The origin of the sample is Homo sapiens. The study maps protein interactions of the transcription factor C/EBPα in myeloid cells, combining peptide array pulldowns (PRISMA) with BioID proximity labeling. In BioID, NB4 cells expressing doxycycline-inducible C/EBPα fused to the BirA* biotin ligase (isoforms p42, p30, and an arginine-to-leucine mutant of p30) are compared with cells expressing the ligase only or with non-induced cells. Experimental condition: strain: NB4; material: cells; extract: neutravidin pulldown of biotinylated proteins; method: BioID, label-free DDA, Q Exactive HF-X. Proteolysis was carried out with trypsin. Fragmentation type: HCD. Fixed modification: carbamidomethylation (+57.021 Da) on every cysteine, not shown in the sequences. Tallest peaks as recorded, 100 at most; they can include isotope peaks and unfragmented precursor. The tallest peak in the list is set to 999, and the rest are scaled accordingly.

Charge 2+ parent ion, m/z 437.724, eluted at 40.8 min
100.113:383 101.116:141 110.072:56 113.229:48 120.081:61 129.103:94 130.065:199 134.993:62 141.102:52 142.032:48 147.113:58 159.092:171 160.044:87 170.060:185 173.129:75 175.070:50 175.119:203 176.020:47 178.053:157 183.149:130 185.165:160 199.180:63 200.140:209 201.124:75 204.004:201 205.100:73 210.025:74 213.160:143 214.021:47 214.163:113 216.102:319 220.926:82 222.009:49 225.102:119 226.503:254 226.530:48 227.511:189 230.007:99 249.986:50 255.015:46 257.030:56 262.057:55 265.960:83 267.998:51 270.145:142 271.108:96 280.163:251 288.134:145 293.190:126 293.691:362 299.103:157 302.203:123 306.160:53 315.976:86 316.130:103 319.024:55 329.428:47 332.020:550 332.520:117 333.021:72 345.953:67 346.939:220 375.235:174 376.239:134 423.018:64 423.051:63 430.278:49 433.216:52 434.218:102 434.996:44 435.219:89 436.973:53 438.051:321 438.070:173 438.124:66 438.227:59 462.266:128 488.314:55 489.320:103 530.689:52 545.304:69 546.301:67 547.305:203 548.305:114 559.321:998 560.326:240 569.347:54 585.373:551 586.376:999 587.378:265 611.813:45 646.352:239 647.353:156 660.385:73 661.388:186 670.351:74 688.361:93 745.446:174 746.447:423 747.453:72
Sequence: WEPSLSR - high
Modified residues: none
Chemical formula: C39H59N11O12
Calculated mass: 873.4345 Da
Intensity explained: 18%
Bonds covered: 5 of 6
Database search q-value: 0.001
Protein match: Protein capicua homolog (CIC, Q96RK0)
Taxon: Homo sapiens
Observed mass: 873.433 Da
Stretches of unproven order: L5-S6
Peak assignments: imm. W 159.092, y1 175.119, y5^2+ 280.163, a2 288.134, b2 316.130, y3 375.235, y4 462.266, y5 559.321, y5 iso1 560.326, y6-H2O 670.351, y6 688.361